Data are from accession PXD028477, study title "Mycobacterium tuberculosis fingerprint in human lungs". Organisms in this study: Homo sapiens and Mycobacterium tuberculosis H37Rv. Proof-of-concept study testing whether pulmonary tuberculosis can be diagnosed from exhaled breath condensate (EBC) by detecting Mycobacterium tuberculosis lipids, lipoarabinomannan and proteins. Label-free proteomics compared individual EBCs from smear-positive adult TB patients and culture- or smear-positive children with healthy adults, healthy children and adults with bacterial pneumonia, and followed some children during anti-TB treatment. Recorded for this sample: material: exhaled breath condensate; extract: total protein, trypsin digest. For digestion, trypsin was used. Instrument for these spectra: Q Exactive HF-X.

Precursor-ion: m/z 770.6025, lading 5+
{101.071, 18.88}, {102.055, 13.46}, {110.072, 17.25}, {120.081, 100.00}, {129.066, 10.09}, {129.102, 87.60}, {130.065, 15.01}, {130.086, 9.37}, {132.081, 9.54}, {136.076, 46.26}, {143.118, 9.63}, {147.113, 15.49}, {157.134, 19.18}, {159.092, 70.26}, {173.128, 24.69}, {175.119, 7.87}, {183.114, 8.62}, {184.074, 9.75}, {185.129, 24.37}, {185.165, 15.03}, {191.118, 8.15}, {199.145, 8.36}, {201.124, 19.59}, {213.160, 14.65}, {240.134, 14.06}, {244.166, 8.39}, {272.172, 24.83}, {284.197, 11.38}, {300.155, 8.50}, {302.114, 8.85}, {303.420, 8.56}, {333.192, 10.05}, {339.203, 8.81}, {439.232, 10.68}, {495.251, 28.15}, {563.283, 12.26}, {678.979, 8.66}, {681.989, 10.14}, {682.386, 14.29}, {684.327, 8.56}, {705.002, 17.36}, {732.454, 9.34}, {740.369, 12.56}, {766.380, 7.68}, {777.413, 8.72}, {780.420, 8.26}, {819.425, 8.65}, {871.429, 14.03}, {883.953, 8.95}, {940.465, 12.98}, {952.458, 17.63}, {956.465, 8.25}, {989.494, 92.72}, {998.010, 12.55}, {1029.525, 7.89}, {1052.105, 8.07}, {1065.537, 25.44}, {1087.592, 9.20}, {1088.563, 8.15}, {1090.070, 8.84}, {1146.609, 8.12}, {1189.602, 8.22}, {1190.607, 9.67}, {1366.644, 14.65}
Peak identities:
* 147.11 = y1 +K
* 333.19 = y2 +W
* 563.28 = y4 +TE
* 777.41 = y6 +TI
* 989.49 = y8 +PD
* 495.25 = y8^2+
* 1088.56 = y9 +V
* 1189.60 = y10 +T
* 439.23 = b3 +KYF
* 766.38 = b6 +PET
* 952.46 = b7 +W
* 1065.54 = b8 +I
* 1366.64 = b10 +WD
* 740.37 = b11^2+ +L
* 129.10 = y1-H2O
* 130.09 = y1-NH3
* 101.07 = int. AG-CO
* 129.07 = int. AG
* 173.13 = int. VT-CO
* 183.11 = int. VT-H2O
* 185.17 = int. LV-CO
* 199.15 = int. VV
* 201.12 = int. VT
* 213.16 = int. LV
* 300.16 = int. VAE
* 302.11 = int. WD
* 102.06 = imm E
* 120.08 = imm F
* 136.08 = imm Y
* 159.09 = imm W
* 1190.61 = y10 isotope
Candidate: KYFPETWIWDLVVVNSAGVAEVGVTVPDTITEWK
Estimated confidence: probable
Elemental formula: C182H270N40O52
Calculated monoisotopic mass: 3847.9713 Da
Precursor error: +1.3 ppm
Matched intensity: 66%
Bonds covered: 13 of 33
From protein: Alpha-2-macroglobulin (A2M, P01023)
Location: 733-766
Taxon: Homo sapiens
Stretches of unproven order: K1-F3, P4-T6, W9-D10, V12-V24, P27-D28, T29-I30, T31-E32